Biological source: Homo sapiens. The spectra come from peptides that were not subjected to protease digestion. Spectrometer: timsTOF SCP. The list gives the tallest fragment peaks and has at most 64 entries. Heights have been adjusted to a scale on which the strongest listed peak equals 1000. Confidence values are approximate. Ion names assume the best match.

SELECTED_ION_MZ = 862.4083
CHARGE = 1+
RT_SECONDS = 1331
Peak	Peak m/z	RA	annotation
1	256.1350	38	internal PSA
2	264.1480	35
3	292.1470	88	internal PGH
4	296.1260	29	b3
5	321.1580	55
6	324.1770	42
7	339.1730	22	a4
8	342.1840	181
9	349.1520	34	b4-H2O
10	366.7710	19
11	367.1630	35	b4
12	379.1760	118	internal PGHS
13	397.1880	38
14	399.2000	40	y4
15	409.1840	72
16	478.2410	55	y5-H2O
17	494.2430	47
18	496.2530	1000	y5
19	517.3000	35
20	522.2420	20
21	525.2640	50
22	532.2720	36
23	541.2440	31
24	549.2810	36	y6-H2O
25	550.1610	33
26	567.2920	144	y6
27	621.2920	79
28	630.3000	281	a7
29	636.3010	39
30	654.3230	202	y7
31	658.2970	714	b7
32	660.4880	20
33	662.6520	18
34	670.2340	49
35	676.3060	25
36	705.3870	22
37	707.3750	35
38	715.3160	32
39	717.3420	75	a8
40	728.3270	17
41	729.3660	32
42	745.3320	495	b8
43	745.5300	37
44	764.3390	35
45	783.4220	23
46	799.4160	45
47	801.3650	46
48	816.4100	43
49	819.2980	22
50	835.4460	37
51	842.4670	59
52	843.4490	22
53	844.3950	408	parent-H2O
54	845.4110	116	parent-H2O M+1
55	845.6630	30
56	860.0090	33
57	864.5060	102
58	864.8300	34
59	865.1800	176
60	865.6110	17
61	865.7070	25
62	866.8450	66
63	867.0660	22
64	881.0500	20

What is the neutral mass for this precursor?
The neutral mass is 861.401 Da, from (m/z − 1.00728) × 1.

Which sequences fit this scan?
[-17.0265]-QPSAPGHSV
Assignment confidence: 0.99
Not ruled out: none close

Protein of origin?
Myocardin-related transcription factor B (MRTFB, Q9ULH7), residues 606 to 614.

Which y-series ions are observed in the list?
y4, y5, y6 and y7.

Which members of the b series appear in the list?
b3, b4, b7 and b8.

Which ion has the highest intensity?
The annotation at m/z 496.2530 is y5, which stands for the last 5 residues (PGHSV), charge 1+.